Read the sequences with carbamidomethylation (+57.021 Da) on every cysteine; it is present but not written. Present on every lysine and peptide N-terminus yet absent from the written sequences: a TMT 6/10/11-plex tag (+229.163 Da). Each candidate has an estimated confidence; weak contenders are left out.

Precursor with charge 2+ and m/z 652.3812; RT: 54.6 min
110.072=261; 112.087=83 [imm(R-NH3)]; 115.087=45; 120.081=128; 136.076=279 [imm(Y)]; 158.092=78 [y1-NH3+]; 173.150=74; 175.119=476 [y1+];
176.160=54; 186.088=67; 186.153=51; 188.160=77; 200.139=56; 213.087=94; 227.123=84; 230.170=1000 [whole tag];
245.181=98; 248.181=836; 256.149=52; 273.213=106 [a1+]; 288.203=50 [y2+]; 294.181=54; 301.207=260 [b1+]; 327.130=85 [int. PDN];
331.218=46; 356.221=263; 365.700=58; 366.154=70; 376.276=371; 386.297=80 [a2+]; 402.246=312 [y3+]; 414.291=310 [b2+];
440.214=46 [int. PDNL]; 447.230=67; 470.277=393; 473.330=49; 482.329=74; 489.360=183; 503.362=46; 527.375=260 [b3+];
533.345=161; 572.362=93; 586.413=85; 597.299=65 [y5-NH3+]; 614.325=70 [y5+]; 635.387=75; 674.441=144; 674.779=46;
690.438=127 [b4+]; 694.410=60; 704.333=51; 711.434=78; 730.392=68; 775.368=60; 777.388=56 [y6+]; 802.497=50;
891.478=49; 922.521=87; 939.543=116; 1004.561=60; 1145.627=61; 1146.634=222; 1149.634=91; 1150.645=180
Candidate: ALIYPDNLR
Match probability: 99%
Modifications: only the fixed ones; Elemental formula: C57[13C]4H99N14[15N]O16; Precursor mass error: -1.6 ppm; Share of listed intensity explained: 41%; Bond coverage: 7 of 8; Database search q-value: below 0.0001; Source protein: Glycine cleavage system H protein (gcvH, Q31LJ3); Residues: 2-10; Neutral mass: 1302.748 Da; Residues whose order the peaks leave open: P5-D6

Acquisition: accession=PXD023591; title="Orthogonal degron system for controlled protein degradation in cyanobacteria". Organism(s): Synechococcus elongatus PCC 7942 = FACHB-805. Sample details: strain: PCC 7942; method: TMT labelling, nanoLC-MS/MS Q Exactive HF-X, HCD DDA; mixed conditions: uninduced, 2 h induced, 4 h induced degron system (3 replicates each). Protein digestion was performed with trypsin.